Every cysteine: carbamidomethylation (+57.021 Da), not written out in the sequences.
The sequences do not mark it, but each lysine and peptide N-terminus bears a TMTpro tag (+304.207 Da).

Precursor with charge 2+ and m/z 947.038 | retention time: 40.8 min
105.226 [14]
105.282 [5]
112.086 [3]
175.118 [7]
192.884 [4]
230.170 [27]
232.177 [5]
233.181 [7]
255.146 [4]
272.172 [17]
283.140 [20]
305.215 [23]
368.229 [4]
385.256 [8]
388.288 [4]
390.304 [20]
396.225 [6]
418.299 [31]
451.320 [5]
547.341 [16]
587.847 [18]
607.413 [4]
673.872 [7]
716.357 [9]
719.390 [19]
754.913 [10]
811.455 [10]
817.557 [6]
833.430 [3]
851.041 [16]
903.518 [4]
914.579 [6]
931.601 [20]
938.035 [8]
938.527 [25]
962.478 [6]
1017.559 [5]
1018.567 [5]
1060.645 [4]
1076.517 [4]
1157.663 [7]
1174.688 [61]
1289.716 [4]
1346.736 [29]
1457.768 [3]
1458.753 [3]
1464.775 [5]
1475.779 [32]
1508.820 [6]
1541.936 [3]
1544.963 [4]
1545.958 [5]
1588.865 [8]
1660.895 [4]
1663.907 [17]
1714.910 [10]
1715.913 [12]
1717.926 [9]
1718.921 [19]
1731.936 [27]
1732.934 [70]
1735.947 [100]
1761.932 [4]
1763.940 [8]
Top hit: IEGDNENKLPR [99%]
Modifications: only the fixed ones | Molecular formula: C69[13C]14H139N19[15N]4O26 | Intensity explained: 49% | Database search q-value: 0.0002 | Protein's organism: Homo sapiens | Stretches of unproven order: none
Peak labels:
105.226 [14] <unassigned>
105.282 [5] <unassigned>
112.086 [3] <immonium R-NH3>
175.118 [7] <y1>
192.884 [4] <unassigned>
230.170 [27] <unassigned>
232.177 [5] <unassigned>
233.181 [7] <unassigned>
255.146 [4] <y2-NH3>
272.172 [17] <y2>
283.140 [20] <unassigned>
305.215 [23] <tag ion>
368.229 [4] <y3-NH3>
385.256 [8] <y3>
388.288 [4] <unassigned>
390.304 [20] <a1>
396.225 [6] <unassigned>
418.299 [31] <b1>
451.320 [5] <unassigned>
547.341 [16] <b2>
587.847 [18] <y7(2+)>
607.413 [4] <unassigned>
673.872 [7] <y9(2+)>
716.357 [9] <unassigned>
719.390 [19] <b4>
754.913 [10] <b8(2+)>
811.455 [10] <b9(2+)>
817.557 [6] <y4>
833.430 [3] <b5>
851.041 [16] <unassigned>
903.518 [4] <unassigned>
914.579 [6] <y5-NH3>
931.601 [20] <y5>
938.035 [8] <precursor-H2O(2+)>
938.527 [25] <precursor-NH3(2+)>
962.478 [6] <b6>
1017.559 [5] <unassigned>
1018.567 [5] <unassigned>
1060.645 [4] <y6>
1076.517 [4] <b7>
1157.663 [7] <y7-NH3>
1174.688 [61] <y7>
1289.716 [4] <y8>
1346.736 [29] <y9>
1457.768 [3] <y10-H2O>
1458.753 [3] <y10-NH3>
1464.775 [5] <unassigned>
1475.779 [32] <y10>
1508.820 [6] <b8>
1541.936 [3] <unassigned>
1544.963 [4] <unassigned>
1545.958 [5] <unassigned>
1588.865 [8] <unassigned>
1660.895 [4] <unassigned>
1663.907 [17] <unassigned>
1714.910 [10] <unassigned>
1715.913 [12] <unassigned>
1717.926 [9] <unassigned>
1718.921 [19] <unassigned>
1731.936 [27] <unassigned>
1732.934 [70] <unassigned>
1735.947 [100] <unassigned>
1761.932 [4] <unassigned>
1763.940 [8] <unassigned>

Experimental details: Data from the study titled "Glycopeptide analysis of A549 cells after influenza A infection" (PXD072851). Experimental condition: organism: Homo sapiens; influenza A virus; strain: A549; material: cells; fraction: F14. The protease used was trypsin. The method of fragmentation was HCD.